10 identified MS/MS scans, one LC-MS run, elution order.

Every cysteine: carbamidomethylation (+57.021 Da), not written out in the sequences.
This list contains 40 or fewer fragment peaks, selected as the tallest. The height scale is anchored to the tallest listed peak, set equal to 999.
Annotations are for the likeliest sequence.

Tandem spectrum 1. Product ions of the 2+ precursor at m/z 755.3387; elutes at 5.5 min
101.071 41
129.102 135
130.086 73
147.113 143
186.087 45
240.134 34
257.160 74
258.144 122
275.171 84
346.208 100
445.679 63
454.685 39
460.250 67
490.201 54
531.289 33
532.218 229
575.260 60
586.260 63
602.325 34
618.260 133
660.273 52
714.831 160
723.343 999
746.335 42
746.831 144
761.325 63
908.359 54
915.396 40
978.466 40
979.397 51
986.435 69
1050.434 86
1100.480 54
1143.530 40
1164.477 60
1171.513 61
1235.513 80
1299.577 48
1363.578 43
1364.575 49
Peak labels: 147.113 y1+, 275.171 y2+, 346.208 y3+, 460.250 y4+, 531.289 y5+, 602.325 y6+, 978.466 y9+, 532.218 b4+, 660.273 b5+, 761.325 b6+, 908.359 b7+, 454.685 b7++, 979.397 b8+, 490.201 b8++, 1050.434 b9+, 1164.477 b10+, 1235.513 b11+, 618.260 b11++, 1363.578 b12+, 129.102 y1-H2O+, 130.086 y1-NH3+, 257.160 y2-H2O+, 258.144 y2-NH3+, 445.679 b7-H2O++, 915.396 b8-CH4SO+, 986.435 b9-CH4SO+, 1100.480 b10-CH4SO+, 1171.513 b11-CH4SO+, 1299.577 b12-CH4SO+, 723.343 precursor-CH4SO++, 746.335 precursor-H2O++, 746.831 precursor-NH3++, 186.087 internal AN, 101.071 imm. Q, 1364.575 b12+ iso1
First choice: REMDQTM(+15.99)AANAQK
ID confidence: 90%

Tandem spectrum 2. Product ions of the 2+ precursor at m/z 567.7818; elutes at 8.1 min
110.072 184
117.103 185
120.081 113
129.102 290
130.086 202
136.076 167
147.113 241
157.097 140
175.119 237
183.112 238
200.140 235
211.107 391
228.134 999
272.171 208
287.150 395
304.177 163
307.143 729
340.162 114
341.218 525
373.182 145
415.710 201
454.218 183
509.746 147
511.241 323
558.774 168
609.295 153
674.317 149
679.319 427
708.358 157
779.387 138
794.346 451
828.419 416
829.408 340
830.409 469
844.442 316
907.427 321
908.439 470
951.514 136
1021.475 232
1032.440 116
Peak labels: 147.113 y1+, 307.143 y2+, 679.319 y5+, 340.162 y5++, 794.346 y6+, 907.427 y7+, 454.218 y7++, 1021.475 y8+, 511.241 y8++, 228.134 b2+, 341.218 b3+, 828.419 b7+, 129.102 y1-H2O+, 130.086 y1-NH3+, 211.107 b2-NH3+, 200.140 a2+, 558.774 precursor-H2O++, 373.182 internal DTR
First choice: LNIDTRN(+0.98)CK
ID confidence: 99%

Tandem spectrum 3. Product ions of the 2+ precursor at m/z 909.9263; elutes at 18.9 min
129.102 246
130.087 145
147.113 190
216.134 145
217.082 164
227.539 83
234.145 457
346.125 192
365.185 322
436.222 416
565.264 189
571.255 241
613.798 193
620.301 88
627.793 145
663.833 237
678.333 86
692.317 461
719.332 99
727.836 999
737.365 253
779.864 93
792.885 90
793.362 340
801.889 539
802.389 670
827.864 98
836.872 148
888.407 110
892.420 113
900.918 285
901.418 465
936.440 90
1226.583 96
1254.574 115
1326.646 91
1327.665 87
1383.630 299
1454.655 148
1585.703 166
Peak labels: 147.113 y1+, 234.145 y2+, 365.185 y3+, 436.222 y4+, 565.264 y5+, 936.440 y9+, 1326.646 y12+, 663.833 y12++, 737.365 y13++, 801.889 y14++, 217.082 b2+, 346.125 b3+, 571.255 b10++, 1254.574 b11+, 627.793 b11++, 1383.630 b12+, 692.317 b12++, 1454.655 b13+, 727.836 b13++, 1585.703 b14+, 793.362 b14++, 836.872 b15++, 129.102 y1-H2O+, 130.087 y1-NH3+, 216.134 y2-H2O+, 792.885 y14-H2O++, 827.864 b15-H2O++, 1226.583 a11+, 900.918 precursor-H2O++, 901.418 precursor-NH3++, 802.389 y14++ iso1
First choice: TDEFPRHGSNIEAMSK
ID confidence: 99%

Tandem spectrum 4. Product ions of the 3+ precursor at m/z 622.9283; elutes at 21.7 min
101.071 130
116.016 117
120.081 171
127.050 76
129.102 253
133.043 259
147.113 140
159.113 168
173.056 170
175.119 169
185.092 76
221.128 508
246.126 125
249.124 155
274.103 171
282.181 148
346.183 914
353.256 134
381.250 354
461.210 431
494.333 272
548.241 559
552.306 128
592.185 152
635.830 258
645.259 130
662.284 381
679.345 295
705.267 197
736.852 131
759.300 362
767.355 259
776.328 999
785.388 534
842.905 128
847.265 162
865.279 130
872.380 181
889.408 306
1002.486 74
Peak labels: 175.119 y1+, 346.183 y3+, 461.210 y4+, 548.241 y5+, 662.284 y6+, 776.328 y7+, 889.408 y8+, 1002.486 y9+, 173.056 b2+, 274.103 b3+, 865.279 b8+, 645.259 y6-NH3+, 759.300 y7-NH3+, 872.380 y8-NH3+, 847.265 b8-H2O+, 185.092 internal PS, 592.185 internal PSSCC, 705.267 internal PSSCCI, 133.043 imm. C(cam)
First choice: GDTPSSCCIINNSN(+0.98)GNR
ID confidence: 98%

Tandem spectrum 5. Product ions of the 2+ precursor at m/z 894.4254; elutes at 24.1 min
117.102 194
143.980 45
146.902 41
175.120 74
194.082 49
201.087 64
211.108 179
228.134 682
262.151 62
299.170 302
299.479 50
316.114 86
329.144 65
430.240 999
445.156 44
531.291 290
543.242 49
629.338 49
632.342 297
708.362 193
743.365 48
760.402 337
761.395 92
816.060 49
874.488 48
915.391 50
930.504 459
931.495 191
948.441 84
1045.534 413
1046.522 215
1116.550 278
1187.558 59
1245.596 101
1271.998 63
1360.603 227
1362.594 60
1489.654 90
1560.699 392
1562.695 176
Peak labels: 175.120 y1+, 262.151 y2+, 430.240 y4+, 531.291 y5+, 632.342 y6+, 760.402 y7+, 930.504 y9+, 1045.534 y10+, 1116.550 y11+, 1245.596 y12+, 1489.654 y14+, 1560.699 y15+, 228.134 b2+, 299.170 b3+, 543.242 b5+, 743.365 y7-NH3+, 211.108 b2-NH3+, 201.087 internal AE, 316.114 internal AED, 329.144 internal QAE, 445.156 internal AEDE
First choice: VQAEDEAN(+0.98)GLQTTPASR
ID confidence: 99%

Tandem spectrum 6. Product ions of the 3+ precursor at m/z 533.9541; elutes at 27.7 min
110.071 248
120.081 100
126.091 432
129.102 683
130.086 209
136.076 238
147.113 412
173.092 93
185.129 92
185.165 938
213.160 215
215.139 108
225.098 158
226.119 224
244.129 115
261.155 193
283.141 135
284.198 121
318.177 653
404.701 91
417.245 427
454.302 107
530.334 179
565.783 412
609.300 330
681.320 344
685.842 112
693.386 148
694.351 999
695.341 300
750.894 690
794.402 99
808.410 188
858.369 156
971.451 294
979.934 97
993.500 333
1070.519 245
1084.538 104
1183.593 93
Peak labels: 147.113 y1+, 261.155 y2+, 318.177 y3+, 417.245 y4+, 530.334 y5+, 693.386 y6+, 993.500 y9+, 565.783 y10++, 609.300 y11++, 694.351 y12++, 750.894 y13++, 213.160 b2+, 1070.519 b9+, 129.102 y1-H2O+, 130.086 y1-NH3+, 244.129 y2-NH3+, 685.842 y12-NH3++, 185.165 a2+, 225.098 internal SH, 284.198 internal LK(+42.01), 110.071 imm. H, 126.091 imm. K(ac)-NH3, 136.076 imm. Y
First choice: VLK(+42.01)SHGQDYLVGNK
ID confidence: 95%

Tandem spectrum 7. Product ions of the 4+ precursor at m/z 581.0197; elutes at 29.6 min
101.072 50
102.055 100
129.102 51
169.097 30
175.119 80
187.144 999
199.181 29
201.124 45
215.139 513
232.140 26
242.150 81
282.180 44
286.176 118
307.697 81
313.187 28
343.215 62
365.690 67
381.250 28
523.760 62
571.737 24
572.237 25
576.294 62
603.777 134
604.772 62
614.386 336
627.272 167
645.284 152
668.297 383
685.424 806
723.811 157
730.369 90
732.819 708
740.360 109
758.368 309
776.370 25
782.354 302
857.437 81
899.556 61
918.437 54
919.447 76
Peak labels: 175.119 y1+, 576.294 y4+, 776.370 y6+, 523.760 y8++, 603.777 y9++, 668.297 y10++, 732.819 y11++, 782.354 y12++, 645.284 b5+, 758.368 b6+, 857.437 b7+, 723.811 y11-H2O++, 627.272 b5-H2O+, 740.360 b6-H2O+, 102.055 a1+, 730.369 a6+, 187.144 internal TL-CO, 215.139 internal TL, 242.150 internal IQ, 101.072 imm. Q
First choice: EERETLVEECNRAECIQR
ID confidence: 99%

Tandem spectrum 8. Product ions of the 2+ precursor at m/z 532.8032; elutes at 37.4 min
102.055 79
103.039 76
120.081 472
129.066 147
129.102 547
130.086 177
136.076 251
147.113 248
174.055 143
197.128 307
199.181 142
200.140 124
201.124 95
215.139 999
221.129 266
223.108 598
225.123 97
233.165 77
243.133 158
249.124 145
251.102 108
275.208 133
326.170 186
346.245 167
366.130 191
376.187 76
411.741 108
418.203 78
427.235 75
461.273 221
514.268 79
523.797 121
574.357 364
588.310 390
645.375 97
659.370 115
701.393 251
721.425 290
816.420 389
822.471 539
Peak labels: 147.113 y1+, 275.208 y2+, 346.245 y3+, 461.273 y4+, 574.357 y5+, 721.425 y6+, 822.471 y7+, 411.741 y7++, 243.133 b2+, 129.102 y1-H2O+, 130.086 y1-NH3+, 225.123 b2-H2O+, 326.170 b3-H2O+, 102.055 a1+, 215.139 a2+, 523.797 precursor-H2O++, 200.140 internal AK, 221.129 internal TF-CO, 249.124 internal TF, 376.187 internal FLD, 120.081 imm. F
First choice: EITFLDAKK
ID confidence: 99%

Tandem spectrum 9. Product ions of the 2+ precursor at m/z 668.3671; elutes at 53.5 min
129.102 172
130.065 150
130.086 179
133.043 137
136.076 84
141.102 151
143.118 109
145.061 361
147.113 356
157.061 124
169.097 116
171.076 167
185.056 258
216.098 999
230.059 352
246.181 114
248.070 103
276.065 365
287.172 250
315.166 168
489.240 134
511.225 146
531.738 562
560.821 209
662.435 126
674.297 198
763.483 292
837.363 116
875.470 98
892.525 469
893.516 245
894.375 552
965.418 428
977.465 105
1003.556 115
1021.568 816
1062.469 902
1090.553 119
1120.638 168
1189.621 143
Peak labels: 147.113 y1+, 246.181 y2+, 662.435 y5+, 763.483 y6+, 892.525 y7+, 1021.568 y8+, 1120.638 y9+, 560.821 y9++, 145.061 b2+, 216.098 b3+, 315.166 b4+, 674.297 b7+, 977.465 b9+, 489.240 b9++, 1090.553 b10+, 1189.621 b11+, 129.102 y1-H2O+, 130.086 y1-NH3+, 1003.556 y8-H2O+, 287.172 a4+
First choice: SGAVEETFRIVK
ID confidence: 99%

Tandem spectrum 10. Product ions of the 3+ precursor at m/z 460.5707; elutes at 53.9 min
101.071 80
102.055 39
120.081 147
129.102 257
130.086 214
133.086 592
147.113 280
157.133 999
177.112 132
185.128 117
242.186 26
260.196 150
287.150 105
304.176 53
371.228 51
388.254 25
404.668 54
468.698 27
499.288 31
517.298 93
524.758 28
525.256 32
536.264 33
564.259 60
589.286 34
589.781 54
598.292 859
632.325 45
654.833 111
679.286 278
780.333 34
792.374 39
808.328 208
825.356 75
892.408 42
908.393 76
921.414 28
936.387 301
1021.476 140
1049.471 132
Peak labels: 147.113 y1+, 260.196 y2+, 388.254 y3+, 517.298 y4+, 632.325 y5+, 892.408 y7+, 524.758 y8++, 598.292 y9++, 654.833 y10++, 185.128 b2+, 129.102 y1-H2O+, 130.086 y1-NH3+, 242.186 y2-H2O+, 371.228 y3-NH3+, 499.288 y4-H2O+, 589.286 y9-H2O++, 589.781 y9-NH3++, 157.133 a2+, 304.176 internal FR, 564.259 internal FRME, 101.071 imm. Q, 102.055 imm. E, 120.081 imm. F, 525.256 y8++ iso1
First choice: AIFRMEDEQLK
ID confidence: 99%

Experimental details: The sample was sourced from Homo sapiens. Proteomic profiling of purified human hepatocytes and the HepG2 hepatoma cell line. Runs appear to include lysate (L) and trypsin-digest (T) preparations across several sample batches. Sample details: method: Q Exactive, LC-MS/MS. Digestion: trypsin. Tandem mass spectra were obtained by HCD.